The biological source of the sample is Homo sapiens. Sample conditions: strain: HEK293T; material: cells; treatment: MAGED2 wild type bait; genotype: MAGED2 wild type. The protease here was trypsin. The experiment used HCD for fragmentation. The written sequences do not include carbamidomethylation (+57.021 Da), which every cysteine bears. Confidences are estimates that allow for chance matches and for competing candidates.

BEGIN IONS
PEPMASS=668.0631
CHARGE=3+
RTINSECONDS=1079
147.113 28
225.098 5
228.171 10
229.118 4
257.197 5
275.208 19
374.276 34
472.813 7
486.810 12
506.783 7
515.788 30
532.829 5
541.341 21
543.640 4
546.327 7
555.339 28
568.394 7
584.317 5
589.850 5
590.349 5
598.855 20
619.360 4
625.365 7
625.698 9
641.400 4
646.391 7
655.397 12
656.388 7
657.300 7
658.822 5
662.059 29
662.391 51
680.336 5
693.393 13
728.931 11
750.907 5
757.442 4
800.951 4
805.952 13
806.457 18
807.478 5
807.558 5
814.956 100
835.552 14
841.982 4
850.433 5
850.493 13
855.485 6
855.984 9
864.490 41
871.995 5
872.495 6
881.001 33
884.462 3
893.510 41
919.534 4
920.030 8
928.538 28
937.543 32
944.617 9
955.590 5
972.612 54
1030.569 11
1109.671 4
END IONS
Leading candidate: KLGLRPGIHHSLFGDVKK, probability 99%
Modified residues: none | Theoretical neutral mass: 2001.1636 Da | Mass error: +1.9 ppm | Protein's organism: Homo sapiens | Residues whose order the peaks leave open: G3-R5, P6-I8
Ion assignments:
147.11	y1
225.10	internal HS
228.17	internal VK
257.20	y2-H2O
275.21	y2
374.28	y3
486.81	b9^2
506.78	y9-H2O^2
515.79	y9^2
546.33	y5
555.34	b10^2
568.39	b5
584.32	y10^2
589.85	b11-H2O^2
590.35	b11-H2O^2 M+1
598.86	b11^2
625.37	y17^3
625.70	y17^3 M+1
646.39	b12-H2O^2
655.40	b12^2
662.06	parent-H2O^3
662.39	parent-NH3^3
693.39	y6
728.93	b13^2
757.44	b14^2
805.95	b15-H2O^2
806.46	b15-H2O^2 M+1
807.56	a8
814.96	b15^2
835.55	b8
855.49	b16-H2O^2
855.98	b16-NH3^2
864.49	b16^2
872.00	y16-H2O^2
872.50	y16-NH3^2
881.00	y16^2
893.51	y8
919.53	b17-H2O^2
920.03	b17-NH3^2
928.54	b17^2
937.54	y17^2
944.62	a9
955.59	b9-NH3
972.61	b9
1030.57	y9
1109.67	b10